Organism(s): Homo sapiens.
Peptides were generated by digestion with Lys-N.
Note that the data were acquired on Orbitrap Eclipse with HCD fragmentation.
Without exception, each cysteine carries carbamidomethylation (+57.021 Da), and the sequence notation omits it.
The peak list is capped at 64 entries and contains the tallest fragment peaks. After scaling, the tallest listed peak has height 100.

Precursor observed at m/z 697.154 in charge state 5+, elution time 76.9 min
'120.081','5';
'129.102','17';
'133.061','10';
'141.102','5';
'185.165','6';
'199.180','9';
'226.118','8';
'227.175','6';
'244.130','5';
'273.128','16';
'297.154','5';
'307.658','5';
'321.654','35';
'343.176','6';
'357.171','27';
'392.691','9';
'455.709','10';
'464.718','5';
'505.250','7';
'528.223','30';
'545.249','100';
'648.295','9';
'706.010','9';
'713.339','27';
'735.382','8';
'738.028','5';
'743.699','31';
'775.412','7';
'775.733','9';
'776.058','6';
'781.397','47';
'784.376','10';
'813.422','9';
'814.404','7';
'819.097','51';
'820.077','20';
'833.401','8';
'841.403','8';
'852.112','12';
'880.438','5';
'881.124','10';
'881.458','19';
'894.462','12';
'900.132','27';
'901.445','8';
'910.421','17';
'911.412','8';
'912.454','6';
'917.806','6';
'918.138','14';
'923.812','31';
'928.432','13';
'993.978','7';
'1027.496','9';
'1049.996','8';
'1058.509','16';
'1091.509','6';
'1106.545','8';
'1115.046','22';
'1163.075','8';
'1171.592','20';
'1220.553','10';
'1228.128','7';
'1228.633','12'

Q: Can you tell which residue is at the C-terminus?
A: Asparagine (N).

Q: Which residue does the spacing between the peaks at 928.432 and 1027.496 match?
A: It works out to 99.064, which fits valine (V) (residue mass 99.068).

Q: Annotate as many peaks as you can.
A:
133.06: y1
648.30: y7
833.40: y9
1091.51: y11
1220.55: y12
993.98: y18^2
1058.51: y19^2
706.01: y19^3
1115.05: y20^2
743.70: y20^3
1171.59: y21^2
781.40: y21^3
1228.13: y22^2
819.10: y22^3
852.11: y23^3
881.12: y24^3
900.13: y25^3
923.81: y26^3
545.25: b5
273.13: b5^2
321.65: b6^2
713.34: b7
357.17: b7^2
784.38: b8
392.69: b8^2
841.40: b9
928.43: b10
464.72: b10^2
1027.50: b11
1050.00: y19-NH3^2
1106.55: y20-NH3^2
1163.08: y21-NH3^2
528.22: b5-NH3
910.42: b10-H2O
911.41: b10-NH3
455.71: b10-H2O^2
505.25: b11-H2O^2
199.18: internal-IL-CO
227.18: internal-IL
244.13: internal-KD
297.15: internal-PAAG
120.08: imm F
881.46: y24^3 isotope
1228.63: y22^2 isotope

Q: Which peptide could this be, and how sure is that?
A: KACANPAAGSVILLENLRFHVEEEGKGKDASGN (almost certain, 99%)

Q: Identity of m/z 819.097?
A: m/z: 819.097 | Ion: y22^3 | Description: the last 22 residues (ILLENLRFHVEEEGKGKDASGN), charge 3+

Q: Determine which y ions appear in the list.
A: y1, y7, y9, y11, y12, y18, y19, y20, y21, y22, y23, y24, y25 and y26.

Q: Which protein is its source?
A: Phosphoglycerate kinase 1 (PGK1, P00558), residues 106 to 138.